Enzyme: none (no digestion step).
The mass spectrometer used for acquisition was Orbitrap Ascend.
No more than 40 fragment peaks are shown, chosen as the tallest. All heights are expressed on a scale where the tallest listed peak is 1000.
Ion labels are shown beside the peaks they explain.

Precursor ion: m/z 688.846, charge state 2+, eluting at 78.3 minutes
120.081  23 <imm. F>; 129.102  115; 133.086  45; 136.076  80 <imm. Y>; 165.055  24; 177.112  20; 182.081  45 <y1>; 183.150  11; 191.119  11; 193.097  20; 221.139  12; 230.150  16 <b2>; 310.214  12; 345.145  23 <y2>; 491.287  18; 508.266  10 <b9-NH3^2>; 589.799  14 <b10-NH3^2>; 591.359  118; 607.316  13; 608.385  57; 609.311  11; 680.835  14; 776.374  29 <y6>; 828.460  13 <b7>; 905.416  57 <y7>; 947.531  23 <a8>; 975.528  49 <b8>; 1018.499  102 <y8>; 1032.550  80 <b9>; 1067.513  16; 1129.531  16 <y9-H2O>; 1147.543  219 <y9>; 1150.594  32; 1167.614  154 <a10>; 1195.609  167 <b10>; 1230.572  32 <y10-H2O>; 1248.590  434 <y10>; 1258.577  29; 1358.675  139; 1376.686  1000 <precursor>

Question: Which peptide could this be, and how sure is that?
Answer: {"KTELERAFGYY": "99%"}

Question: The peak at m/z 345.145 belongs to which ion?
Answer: The ion y2 accounts for m/z 345.145: the last 2 residues (YY), charge 1+.

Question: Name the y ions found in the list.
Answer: y1, y2, y6, y7, y8, y9 and y10.